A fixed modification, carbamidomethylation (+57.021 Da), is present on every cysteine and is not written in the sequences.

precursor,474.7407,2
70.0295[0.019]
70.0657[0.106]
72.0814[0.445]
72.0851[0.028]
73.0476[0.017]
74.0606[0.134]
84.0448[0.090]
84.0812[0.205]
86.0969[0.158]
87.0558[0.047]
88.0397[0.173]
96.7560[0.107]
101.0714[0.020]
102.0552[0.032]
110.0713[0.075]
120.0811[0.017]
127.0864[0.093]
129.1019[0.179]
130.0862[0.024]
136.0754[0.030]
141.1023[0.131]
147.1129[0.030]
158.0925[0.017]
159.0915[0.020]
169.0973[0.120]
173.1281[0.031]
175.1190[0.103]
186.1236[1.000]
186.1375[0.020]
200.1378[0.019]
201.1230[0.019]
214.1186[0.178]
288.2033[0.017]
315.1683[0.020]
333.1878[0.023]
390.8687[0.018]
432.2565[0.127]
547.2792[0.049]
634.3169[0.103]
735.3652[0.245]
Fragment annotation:
y1 +R	175.1190
y3 +AS	333.1878
y4 +V	432.2565
y5 +D	547.2792
y6 +S	634.3169
y7 +T	735.3652
b2 +NV	214.1186
b3 +T	315.1683
y1-NH3	158.0925
a1	87.0558
a2	186.1236
internal VT-CO	173.1281
internal VT	201.1230
immonium V	72.0814
immonium T	74.0606
immonium D	88.0397
Leading candidate: NVTSDVASR (confident)
Modified residues: none; Formula: C37H65N13O16; Monoisotopic mass: 947.4672 Da; Precursor error: -0.4 ppm; Intensity explained: 63%; Protein match: BSD domain-containing protein (TRIADDRAFT_56522, B3RYD7); Residues: 79-87; Measured neutral mass: 947.467 Da; Residues whose order the peaks leave open: N1-V2, A7-S8

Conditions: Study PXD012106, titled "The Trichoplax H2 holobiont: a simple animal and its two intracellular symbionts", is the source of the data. Sample: Trichoplax sp. H2. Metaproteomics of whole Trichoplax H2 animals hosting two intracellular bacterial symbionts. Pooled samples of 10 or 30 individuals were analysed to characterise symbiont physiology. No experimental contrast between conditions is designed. Sample details: material: whole animals. Digested with trypsin. The fragmentation method was HCD, and the measurements were made on Q Exactive.